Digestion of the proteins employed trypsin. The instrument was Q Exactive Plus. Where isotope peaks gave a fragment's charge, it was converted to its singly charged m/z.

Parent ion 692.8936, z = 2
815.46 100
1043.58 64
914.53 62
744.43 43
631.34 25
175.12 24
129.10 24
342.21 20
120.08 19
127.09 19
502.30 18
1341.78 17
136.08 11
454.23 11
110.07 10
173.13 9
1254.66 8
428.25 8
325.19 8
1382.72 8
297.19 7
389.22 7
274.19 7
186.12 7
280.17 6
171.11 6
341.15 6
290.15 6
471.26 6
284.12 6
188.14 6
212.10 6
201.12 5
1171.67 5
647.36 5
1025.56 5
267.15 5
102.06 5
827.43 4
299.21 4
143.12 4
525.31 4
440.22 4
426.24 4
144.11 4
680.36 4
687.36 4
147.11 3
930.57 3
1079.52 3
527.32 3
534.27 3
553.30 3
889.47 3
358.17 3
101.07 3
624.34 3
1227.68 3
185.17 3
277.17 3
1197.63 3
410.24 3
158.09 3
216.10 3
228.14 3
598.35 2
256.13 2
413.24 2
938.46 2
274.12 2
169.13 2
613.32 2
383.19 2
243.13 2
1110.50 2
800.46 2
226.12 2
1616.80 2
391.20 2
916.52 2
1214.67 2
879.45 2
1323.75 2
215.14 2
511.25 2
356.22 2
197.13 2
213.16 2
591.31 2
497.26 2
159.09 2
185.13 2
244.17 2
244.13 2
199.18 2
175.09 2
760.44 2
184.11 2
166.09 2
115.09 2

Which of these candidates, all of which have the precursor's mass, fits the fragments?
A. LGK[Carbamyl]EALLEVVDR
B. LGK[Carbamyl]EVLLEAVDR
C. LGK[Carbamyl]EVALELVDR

C
Compare the matched b and y ions: 9 for A, 10 for B and 13 for C.

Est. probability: 90%
Fragment annotation:
- 175.12: y1
- 290.15: y2
- 389.22: y3
- 502.30: y4
- 631.34: y5
- 744.43: y6
- 815.46: y7
- 914.53: y8
- 1043.58: y9
- 1214.67: y10
- 171.11: b2
- 342.21: b3
- 471.26: b4
- 158.09: y1-NH3
- 1025.56: y9-H2O
- 1254.66: y11-NH3
- 325.19: b3-NH3
- 454.23: b4-NH3
- 553.30: b5-NH3
- 624.34: b6-NH3
- 143.12: a2
- 185.13: int AL
- 185.17: int LV-CO
- 213.16: int LV
- 215.14: int LE-CO
- 243.13: int LE
- 356.22: int LEL
- 358.17: int GK[Carbamyl]E
- 413.24: int EVAL
- 102.06: Imm-E